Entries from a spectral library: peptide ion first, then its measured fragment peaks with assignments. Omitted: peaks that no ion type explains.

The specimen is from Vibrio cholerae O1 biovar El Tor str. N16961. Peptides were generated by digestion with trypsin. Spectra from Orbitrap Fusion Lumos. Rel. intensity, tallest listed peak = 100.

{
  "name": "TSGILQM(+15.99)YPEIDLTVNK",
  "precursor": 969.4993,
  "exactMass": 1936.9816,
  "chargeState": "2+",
  "peak_list": [[101.071,14,"Imm-Q"],[129.103,54,"y1-H2O"],[136.075,22,"Imm-Y"],[143.118,32,"internal-GI-CO"],[147.113,25,"y1"],[171.076,21,"b2-H2O"],[171.113,18,"internal-GI"],[199.107,18,"internal-PE-CO"],[201.123,22,"internal-TV"],[227.102,32,"internal-PE"],[228.099,62,"b3-H2O"],[242.149,34,"internal-LQ"],[244.129,22,"y2-NH3"],[246.109,50,"b3"],[258.144,20,"internal-SGI"],[261.156,72,"y2"],[276.100,23,"internal-QM(+15.99)"],[331.199,65,"a4"],[340.188,24,"internal-PEI"],[341.182,26,"b4-H2O"],[359.193,44,"b4"],[360.227,15,"y3"],[389.185,20,"internal-LQM(+15.99)"],[454.267,16,"b5-H2O"],[455.213,48,"internal-PEID"],[461.274,41,"y4"],[568.302,15,"internal-PEIDL"],[574.357,35,"y5"],[600.326,13,"b6"],[689.383,23,"y6"],[1010.555,16,"y9-H2O"],[1028.567,100,"y9"],[1191.620,56,"y10"],[1449.710,21,"y12-NH3"]]
}
ID confidence: 99%

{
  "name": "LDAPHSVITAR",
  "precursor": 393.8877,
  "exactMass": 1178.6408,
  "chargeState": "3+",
  "peak_list": [[110.072,52,"Imm-H"],[158.092,15,"y1-NH3"],[159.077,51,"internal-DA-CO"],[175.119,97,"y1"],[187.071,11,"internal-DA"],[201.124,27,"a2"],[207.124,11,"internal-PH-CO"],[225.098,12,"internal-HS"],[229.128,12,"y2-NH3"],[235.119,48,"internal-PH"],[347.202,12,"y3"],[383.223,36,"y7-H2O²⁺"],[392.228,49,"y7²⁺"],[431.749,24,"y8-H2O²⁺"],[440.755,40,"y8²⁺"],[460.287,25,"y4"],[533.787,18,"y10²⁺"],[559.356,29,"y5"],[628.378,12,"y6-H2O"],[646.389,100,"y6"],[783.446,36,"y7"],[880.503,12,"y8"]]
}
ID confidence: 99%

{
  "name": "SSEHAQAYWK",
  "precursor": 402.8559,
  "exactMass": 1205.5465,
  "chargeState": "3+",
  "peak_list": [[102.055,30,"Imm-E"],[110.072,67,"Imm-H"],[129.103,100,"y1-H2O"],[130.086,34,"y1-NH3"],[136.076,70,"Imm-Y"],[147.076,23,"a2"],[147.113,46,"y1"],[159.091,51,"Imm-W"],[333.192,37,"y2"],[452.229,41,"y7²⁺"],[496.262,14,"y3"],[560.268,18,"y9²⁺"],[567.292,18,"y4"],[766.390,32,"y6"],[903.457,11,"y7"]]
}
ID confidence: 99%

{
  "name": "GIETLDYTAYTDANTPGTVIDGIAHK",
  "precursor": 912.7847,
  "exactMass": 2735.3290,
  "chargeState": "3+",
  "peak_list": [[110.072,7,"Imm-H"],[136.076,18,"Imm-Y"],[143.118,79,"a2"],[171.113,35,"b2"],[209.104,7,"internal-AH"],[216.098,11,"internal-NT"],[256.130,7,"internal-TPG"],[265.119,7,"internal-YT"],[266.161,7,"y2-H2O"],[284.172,13,"y2"],[300.156,11,"b3"],[318.146,7,"internal-YTA-H2O"],[330.167,9,"internal-TLD"],[336.157,7,"internal-YTA"],[355.206,19,"y3"],[362.135,13,"internal-DYT-H2O"],[380.146,12,"internal-DYT"],[383.193,16,"b4-H2O"],[401.205,14,"b4"],[437.204,46,"internal-TAYT"],[451.183,10,"internal-DYTA"],[496.278,8,"b5-H2O"],[525.316,41,"y5"],[554.313,10,"y11²⁺"],[583.313,8,"internal-PGTVID"],[640.342,21,"y6"],[753.425,24,"y7"],[852.501,9,"y8"],[1010.566,15,"y10"],[1089.608,12,"y11-H2O"],[1107.617,100,"y11"],[1208.665,14,"y12"],[1322.706,10,"y13"],[1393.751,10,"y14"],[1508.780,8,"y15"],[1609.832,10,"y16"]]
}
ID confidence: 99%